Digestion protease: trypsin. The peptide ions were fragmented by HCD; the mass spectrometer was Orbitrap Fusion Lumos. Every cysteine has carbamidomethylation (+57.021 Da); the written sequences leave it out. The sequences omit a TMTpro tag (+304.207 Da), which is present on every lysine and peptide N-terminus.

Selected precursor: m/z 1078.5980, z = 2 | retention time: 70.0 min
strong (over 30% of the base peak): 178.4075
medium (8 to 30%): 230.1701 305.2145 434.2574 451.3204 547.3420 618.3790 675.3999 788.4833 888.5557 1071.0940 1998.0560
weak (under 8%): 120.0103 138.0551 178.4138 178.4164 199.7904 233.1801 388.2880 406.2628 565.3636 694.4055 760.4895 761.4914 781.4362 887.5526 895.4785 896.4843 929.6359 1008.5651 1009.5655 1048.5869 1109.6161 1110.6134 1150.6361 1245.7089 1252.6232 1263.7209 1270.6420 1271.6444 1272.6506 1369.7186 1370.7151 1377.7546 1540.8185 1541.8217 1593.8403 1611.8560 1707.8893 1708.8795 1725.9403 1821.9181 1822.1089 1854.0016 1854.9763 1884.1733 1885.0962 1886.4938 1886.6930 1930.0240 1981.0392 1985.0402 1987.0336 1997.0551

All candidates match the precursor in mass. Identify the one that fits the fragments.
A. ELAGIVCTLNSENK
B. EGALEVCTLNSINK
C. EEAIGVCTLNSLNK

A, namely ELAGIVCTLNSENK. How many b and y ions match? 13 for A, 4 for B and 3 for C.

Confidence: high, 99%
Identified fragments:
- whole tag, 305.2145
- a1+, 406.2628
- b1+, 434.2574
- y1+, 451.3204
- b2+, 547.3420
- y2+, 565.3636
- b3+, 618.3790
- b4+, 675.3999
- y3+, 694.4055
- a5+, 760.4895
- y4+, 781.4362
- b5+, 788.4833
- b6+, 887.5526
- y5+, 895.4785
- y6+, 1008.5651
- y7+, 1109.6161
- y8-NH3+, 1252.6232